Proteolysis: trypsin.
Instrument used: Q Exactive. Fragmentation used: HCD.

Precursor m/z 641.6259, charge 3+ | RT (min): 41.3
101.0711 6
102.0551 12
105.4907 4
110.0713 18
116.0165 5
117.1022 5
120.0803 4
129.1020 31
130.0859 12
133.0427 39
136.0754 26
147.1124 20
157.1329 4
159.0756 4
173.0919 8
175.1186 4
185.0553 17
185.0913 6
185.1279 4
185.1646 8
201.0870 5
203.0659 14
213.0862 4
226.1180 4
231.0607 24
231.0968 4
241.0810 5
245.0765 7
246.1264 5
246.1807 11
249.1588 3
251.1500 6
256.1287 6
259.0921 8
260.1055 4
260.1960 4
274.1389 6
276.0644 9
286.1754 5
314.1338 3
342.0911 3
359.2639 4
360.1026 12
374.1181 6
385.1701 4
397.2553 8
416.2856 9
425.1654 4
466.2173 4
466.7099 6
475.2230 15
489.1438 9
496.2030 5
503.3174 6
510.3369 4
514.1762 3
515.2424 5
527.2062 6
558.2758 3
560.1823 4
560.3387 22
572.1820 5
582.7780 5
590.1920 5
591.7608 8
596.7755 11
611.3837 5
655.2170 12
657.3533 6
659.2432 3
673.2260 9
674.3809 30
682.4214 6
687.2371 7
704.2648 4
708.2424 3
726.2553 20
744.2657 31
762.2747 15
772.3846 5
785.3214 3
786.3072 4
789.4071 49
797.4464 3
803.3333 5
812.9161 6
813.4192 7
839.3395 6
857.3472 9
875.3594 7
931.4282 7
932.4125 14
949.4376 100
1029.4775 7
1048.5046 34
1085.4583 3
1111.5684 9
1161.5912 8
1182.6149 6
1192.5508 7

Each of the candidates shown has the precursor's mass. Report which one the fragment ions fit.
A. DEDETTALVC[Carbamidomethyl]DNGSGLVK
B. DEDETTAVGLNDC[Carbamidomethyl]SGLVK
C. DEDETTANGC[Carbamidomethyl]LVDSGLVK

Best fit: A
Count the b and y ions that match: 18 for A, 11 for B and 11 for C.

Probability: 0.99
Ion assignments: y_1+ 147.11, y_2+ 246.18, y_3+ 359.26, y_4+ 416.29, y_5+ 503.32, y_6+ 560.34, y_7+ 674.38, y_8+ 789.41, y_9+ 949.44, y_9++ 475.22, y_10+ 1048.50, y_11+ 1161.59, b_2+ 245.08, b_3+ 360.10, b_4+ 489.14, b_5+ 590.19, b_7+ 762.27, b_8+ 875.36, y_1-H2O+ 129.10, y_1-NH3+ 130.09, y_7-NH3+ 657.35, y_8-NH3+ 772.38, y_9-H2O+ 931.43, y_9-NH3+ 932.41, y_9-H2O++ 466.22, y_9-NH3++ 466.71, b_3-H2O+ 342.09, b_5-H2O+ 572.18, b_6-H2O+ 673.23, b_7-H2O+ 744.27, b_8-H2O+ 857.35, int. AL-CO 157.13, int. TA 173.09, int. AL 185.13, int. ET-H2O 213.09, int. ET 231.10, int. TTA-H2O 256.13, int. VC[Carbamidomethyl] 260.11, int. TTA 274.14, int. C[Carbamidomethyl]D 276.06, int. TAL 286.18, int. EDE 374.12, E immonium 102.06, C(cam) immonium 133.04